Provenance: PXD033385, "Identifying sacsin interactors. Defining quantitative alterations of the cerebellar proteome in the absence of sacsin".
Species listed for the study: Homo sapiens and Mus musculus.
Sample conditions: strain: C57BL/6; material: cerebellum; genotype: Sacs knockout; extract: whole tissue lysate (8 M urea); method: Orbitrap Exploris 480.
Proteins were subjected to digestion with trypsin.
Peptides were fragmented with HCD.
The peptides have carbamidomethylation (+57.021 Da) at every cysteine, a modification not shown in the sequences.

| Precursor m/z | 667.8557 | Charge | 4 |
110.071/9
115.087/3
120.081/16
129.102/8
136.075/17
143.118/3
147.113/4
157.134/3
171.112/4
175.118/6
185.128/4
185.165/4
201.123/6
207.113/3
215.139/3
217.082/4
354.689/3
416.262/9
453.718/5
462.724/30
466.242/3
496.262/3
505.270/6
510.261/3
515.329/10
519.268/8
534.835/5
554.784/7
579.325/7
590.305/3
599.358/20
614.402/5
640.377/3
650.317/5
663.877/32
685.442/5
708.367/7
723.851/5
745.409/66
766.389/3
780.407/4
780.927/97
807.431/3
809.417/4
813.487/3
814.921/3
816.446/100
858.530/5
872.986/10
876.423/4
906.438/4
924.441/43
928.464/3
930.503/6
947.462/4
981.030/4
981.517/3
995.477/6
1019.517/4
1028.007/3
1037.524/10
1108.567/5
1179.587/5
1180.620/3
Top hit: KHEAIETDIAAYEERVQAVVAVAR
Probability: 99%
PTMs: none | Explained intensity: 85% | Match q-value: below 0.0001 | Precursor neutral mass: 2667.394 Da
Explained peaks:
110.071/9 <imm. H>
115.087/3 <?>
120.081/16 <?>
129.102/8 <?>
136.075/17 <imm. Y>
143.118/3 <int. AV-CO>
147.113/4 <?>
157.134/3 <int. AI-CO>
171.112/4 <int. AV>
175.118/6 <y1>
185.128/4 <int. AI>
185.165/4 <?>
201.123/6 <?>
207.113/3 <?>
215.139/3 <?>
217.082/4 <int. TD>
354.689/3 <b6++>
416.262/9 <y4>
453.718/5 <b8-H2O++>
462.724/30 <b8++>
466.242/3 <b4>
496.262/3 <?>
505.270/6 <?>
510.261/3 <b9-H2O++>
515.329/10 <y5>
519.268/8 <b9++>
534.835/5 <y10++>
554.784/7 <b10++>
579.325/7 <b5>
590.305/3 <b11++>
599.358/20 <y11++>
614.402/5 <y6>
640.377/3 <?>
650.317/5 <?>
663.877/32 <y12++>
685.442/5 <y7>
708.367/7 <b6>
723.851/5 <?>
745.409/66 <y13++>
766.389/3 <?>
780.407/4 <?>
780.927/97 <y14++>
807.431/3 <y15-H2O++>
809.417/4 <b7>
813.487/3 <y8>
814.921/3 <?>
816.446/100 <y15++>
858.530/5 <?>
872.986/10 <y16++>
876.423/4 <?>
906.438/4 <b8-H2O>
924.441/43 <b8>
928.464/3 <b16++>
930.503/6 <y17++>
947.462/4 <?>
981.030/4 <y18++>
981.517/3 <?>
995.477/6 <?>
1019.517/4 <b9-H2O>
1028.007/3 <b18++>
1037.524/10 <b9>
1108.567/5 <b10>
1179.587/5 <b11>
1180.620/3 <?>